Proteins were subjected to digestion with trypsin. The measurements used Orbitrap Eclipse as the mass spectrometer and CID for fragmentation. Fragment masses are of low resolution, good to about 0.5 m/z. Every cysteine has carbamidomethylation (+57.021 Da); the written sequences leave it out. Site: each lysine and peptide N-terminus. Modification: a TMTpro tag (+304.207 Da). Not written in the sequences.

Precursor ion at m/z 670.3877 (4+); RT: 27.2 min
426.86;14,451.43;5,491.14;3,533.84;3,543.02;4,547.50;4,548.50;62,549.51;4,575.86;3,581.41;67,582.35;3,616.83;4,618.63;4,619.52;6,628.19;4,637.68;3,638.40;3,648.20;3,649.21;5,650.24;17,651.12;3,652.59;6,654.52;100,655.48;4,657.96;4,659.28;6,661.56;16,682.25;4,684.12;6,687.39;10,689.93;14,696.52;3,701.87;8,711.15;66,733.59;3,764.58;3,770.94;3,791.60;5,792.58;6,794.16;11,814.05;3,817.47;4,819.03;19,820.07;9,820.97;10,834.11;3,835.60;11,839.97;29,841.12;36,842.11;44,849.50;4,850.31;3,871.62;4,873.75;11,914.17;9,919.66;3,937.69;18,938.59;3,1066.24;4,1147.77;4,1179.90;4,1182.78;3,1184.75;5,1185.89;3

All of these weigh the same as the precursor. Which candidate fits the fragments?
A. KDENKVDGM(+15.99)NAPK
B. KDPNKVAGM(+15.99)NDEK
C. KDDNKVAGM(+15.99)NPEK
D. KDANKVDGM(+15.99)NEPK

Final answer: A, KDENKVDGM(+15.99)NAPK. Count of matched b and y ions: 21 for A, 6 for B, 10 for C and 14 for D.

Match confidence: 0.99
Identified fragments: 581.41 b7^3 | 711.15 b11^3 | 548.50 y2 | 937.69 y6 | 426.86 b2^2 | 835.60 b2-NH3 | 914.17 y11^2 | 792.58 y9^2 | 619.52 y3 | 451.43 y1 | 1066.24 b11^2 | 549.51 y2 M+1 | 871.62 b7^2 | 814.05 b6^2 | 733.59 y4 | 938.59 y6 M+1